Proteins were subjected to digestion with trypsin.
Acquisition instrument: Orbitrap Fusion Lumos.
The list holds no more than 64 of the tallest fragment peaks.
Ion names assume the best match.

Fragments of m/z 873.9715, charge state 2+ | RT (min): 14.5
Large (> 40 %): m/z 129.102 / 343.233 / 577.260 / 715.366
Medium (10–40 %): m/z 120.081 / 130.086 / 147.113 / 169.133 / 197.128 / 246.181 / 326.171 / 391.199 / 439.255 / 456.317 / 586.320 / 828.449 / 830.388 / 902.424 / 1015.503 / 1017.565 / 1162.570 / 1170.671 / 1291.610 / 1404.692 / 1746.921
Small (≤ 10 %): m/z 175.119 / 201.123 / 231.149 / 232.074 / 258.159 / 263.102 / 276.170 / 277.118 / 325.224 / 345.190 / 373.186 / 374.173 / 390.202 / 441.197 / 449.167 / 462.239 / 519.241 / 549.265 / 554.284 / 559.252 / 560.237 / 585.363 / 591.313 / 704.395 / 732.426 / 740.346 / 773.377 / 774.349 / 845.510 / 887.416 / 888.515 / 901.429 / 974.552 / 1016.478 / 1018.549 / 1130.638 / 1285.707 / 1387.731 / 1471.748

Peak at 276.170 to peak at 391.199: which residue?
Measured gap 115.029 versus residue mass 115.027: a match to aspartate (D).

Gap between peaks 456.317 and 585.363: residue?
The peaks are 129.046 apart, matching glutamate (E) with residue mass 129.043.

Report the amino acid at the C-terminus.
Lysine [K].

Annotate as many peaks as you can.
y1 +K = 147.113; y2 +V = 246.181; y3 +P = 343.233; y4 +I = 456.317; y5 +E = 585.363; y6 +F = 732.426; y7 +L = 845.510; y8 +E = 974.552; y10 +PV = 1170.671; y11 +D = 1285.707; y13 +DA = 1471.748; b2 +KF = 276.170; b3 +D = 391.199; b4 +A = 462.239; b5 +D = 577.260; b7 +PV = 773.377; b8 +E = 902.424; b9 +L = 1015.503; b10 +F = 1162.570; b11 +E = 1291.610; b12 +I = 1404.692; y1-H2O = 129.102; y1-NH3 = 130.086; y3-H2O = 325.224; b2-H2O = 258.159; b3-H2O = 373.186; b3-NH3 = 374.173; b5-H2O = 559.252; b5-NH3 = 560.237; a5 = 549.265; precursor = 1746.921; int(PV-CO) = 169.133; int(PV) = 197.128; int(FD) = 263.102; int(FE) = 277.118; int(PVE) = 326.171; int(ELF) = 390.202; int(PVEL) = 439.255; int(DPVE) = 441.197; int(FDAD) = 449.167; int(ELFE) = 519.241; int(PVELF) = 586.320; int(PVELFE) = 715.366; F immonium = 120.081

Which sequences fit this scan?
KFDADPVELFEIPVK (secure)

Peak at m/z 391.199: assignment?
The peak at m/z 391.199 belongs to b3, i.e. the first 3 residues (KFD), charge 1+.

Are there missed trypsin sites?
It contains 1, located after K1.

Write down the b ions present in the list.
b2, b3, b4, b5, b7, b8, b9, b10, b11 and b12.

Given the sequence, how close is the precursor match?
Calculated m/z 873.9693 implies an error of +2.6 ppm.